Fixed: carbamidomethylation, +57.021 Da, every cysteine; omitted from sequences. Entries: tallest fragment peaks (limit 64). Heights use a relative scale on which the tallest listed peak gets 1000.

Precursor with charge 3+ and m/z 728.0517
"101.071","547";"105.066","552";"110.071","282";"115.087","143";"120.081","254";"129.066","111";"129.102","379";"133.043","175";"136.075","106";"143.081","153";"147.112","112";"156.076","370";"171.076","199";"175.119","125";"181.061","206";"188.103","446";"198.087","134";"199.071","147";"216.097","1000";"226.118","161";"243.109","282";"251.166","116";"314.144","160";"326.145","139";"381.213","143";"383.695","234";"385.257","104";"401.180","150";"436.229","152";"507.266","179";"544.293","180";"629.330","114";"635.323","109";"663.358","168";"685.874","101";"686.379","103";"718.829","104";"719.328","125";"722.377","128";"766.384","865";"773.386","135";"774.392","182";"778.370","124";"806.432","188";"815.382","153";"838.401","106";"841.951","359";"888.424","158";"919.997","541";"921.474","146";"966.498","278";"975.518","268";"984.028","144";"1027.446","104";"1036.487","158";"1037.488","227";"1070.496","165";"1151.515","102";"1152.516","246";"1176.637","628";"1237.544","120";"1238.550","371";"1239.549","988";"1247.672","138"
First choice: NTQGVAGLGHAPISLPNQLASH [0.99]
Mods: none
Formula: C94H152N30O30
Theoretical neutral mass: 2181.1291 Da
Bonds covered: 12 of 21
Precursor neutral mass: 2181.133 Da
Cleavage: one end was not made by the enzyme
What each peak is: 156.076 (y1); 243.109 (y2); 314.144 (y3); 766.384 (y7); 383.695 (y7²⁺); 966.498 (y9); 1176.637 (y11); 1247.672 (y12); 806.432 (y16²⁺); 841.951 (y17²⁺); 919.997 (y19²⁺); 984.028 (y20²⁺); 216.097 (b2); 401.180 (b4); 975.518 (y20-NH3²⁺); 198.087 (b2-H2O); 199.071 (b2-NH3); 326.145 (b3-H2O); 188.103 (a2); 722.377 (precursor-NH3³⁺); 129.066 (int(AG)); 101.071 (immonium Q); 110.071 (immonium H)

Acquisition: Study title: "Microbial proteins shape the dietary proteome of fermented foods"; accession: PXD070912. Recorded for this sample: material: tempeh; extract: SDS lysate, S-Trap tryptic peptides. Cleaved with trypsin. Which instrument and fragmentation? Orbitrap Exploris 480 and HCD.